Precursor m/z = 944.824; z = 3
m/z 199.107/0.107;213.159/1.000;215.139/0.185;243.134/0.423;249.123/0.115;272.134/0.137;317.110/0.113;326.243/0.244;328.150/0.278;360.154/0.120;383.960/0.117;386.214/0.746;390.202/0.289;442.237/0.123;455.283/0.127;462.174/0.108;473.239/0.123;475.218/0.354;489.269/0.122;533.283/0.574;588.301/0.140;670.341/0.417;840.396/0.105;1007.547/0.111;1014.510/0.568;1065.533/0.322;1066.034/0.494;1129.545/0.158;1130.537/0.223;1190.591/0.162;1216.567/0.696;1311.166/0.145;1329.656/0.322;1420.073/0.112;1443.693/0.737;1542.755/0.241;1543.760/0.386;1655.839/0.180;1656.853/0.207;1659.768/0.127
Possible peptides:
1. LVIEFTPTEFLVNLSDGSTVHFPNR: confident
Calculated mass: 2831.4494 Da; Share of listed intensity explained: 85%; Bond coverage: 14 of 24; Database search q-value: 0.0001; Precursor neutral mass: 2831.450 Da; Residues the ladder does not order: L1-V2, F5-T6, P7-F10, G17-V20, P23-R25
Annotation: y3 +PNR (386.21), y4 +F (533.28), y5 +H (670.34), y9 (1014.51), y10 +D (1129.55), y11 +S (1216.57), y12 +L (1329.66), y13 +N (1443.69), y14 +V (1542.76), y15 +L (1655.84), y19++ (1065.53), b2 +LV (213.16), b3 +I (326.24), b4 +E (455.28), y2-NH3 (272.13), TP internal (199.11), IE-CO internal (215.14), IE internal (243.13), FT internal (249.12), PTE internal (328.15), IEF internal (390.20), EFTP internal (475.22), VIEF internal (489.27), PTEFL internal (588.30), y19++ iso1 (1066.03), y14 iso1 (1543.76), y15 iso1 (1656.85)

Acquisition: The sample was prepared from Sparus aurata. Recorded for this sample: material: liver; trial: overcrowding; time: 54 days. Proteins were cut into peptides with trypsin. Data acquired on Q Exactive.